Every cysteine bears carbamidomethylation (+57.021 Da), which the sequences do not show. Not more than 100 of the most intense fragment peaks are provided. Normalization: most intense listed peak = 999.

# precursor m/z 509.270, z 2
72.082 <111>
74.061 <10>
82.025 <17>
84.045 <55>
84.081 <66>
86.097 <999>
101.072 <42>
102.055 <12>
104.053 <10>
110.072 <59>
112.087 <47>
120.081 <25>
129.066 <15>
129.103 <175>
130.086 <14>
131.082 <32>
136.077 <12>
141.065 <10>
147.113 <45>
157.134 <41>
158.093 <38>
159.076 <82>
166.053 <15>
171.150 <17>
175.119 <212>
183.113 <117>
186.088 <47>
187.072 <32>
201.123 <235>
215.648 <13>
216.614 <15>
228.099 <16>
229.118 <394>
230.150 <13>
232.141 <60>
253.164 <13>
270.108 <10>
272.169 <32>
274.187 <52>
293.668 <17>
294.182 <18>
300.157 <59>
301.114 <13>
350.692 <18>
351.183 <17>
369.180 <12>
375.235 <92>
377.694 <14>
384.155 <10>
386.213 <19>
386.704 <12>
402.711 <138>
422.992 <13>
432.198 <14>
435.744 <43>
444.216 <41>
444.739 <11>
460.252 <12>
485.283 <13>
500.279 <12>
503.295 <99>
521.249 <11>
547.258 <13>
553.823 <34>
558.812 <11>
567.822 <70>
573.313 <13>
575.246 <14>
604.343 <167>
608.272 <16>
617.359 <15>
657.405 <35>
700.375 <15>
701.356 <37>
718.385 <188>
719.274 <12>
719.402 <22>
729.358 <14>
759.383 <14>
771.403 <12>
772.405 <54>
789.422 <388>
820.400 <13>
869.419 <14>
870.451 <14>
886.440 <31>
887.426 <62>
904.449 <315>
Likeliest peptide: IDANTQTVR
Probability: 99%
Mods: none
Formula: C41H72N14O16
Bonds covered: 8 of 8
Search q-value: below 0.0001
Protein match: Cytotoxic translational repressor of toxin-antitoxin stability system (FRAAL5060, Q0RFP1)
Location: 68-76
Taxon: Frankia alni
Residues whose order the peaks leave open: none
What each peak is:
72.082 → immonium V
74.061 → immonium T
84.045 → immonium Q-NH3
86.097 → immonium L/I
101.072 → immonium Q
112.087 → immonium R-NH3
158.093 → y1-NH3
159.076 → internal DA-CO
175.119 → y1
186.088 → internal AN
187.072 → internal DA
201.123 → a2
229.118 → b2
274.187 → y2
293.668 → y5-H2O^2+
300.157 → b3
301.114 → internal DAN
350.692 → y6-H2O^2+
351.183 → y6-NH3^2+
375.235 → y3
386.213 → y7-H2O^2+
386.704 → y7-NH3^2+
444.216 → y8-NH3^2+
485.283 → y4-H2O
503.295 → y4
604.343 → y5
700.375 → y6-H2O
701.356 → y6-NH3
718.385 → y6
789.422 → y7
886.440 → y8-H2O
887.426 → y8-NH3
904.449 → y8

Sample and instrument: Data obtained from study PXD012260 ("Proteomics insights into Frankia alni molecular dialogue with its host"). The material is from Frankia alni ACN14a. Experimental condition: strain: ACN14a. The enzyme used for digestion was trypsin. Tandem mass spectra were obtained on Q Exactive.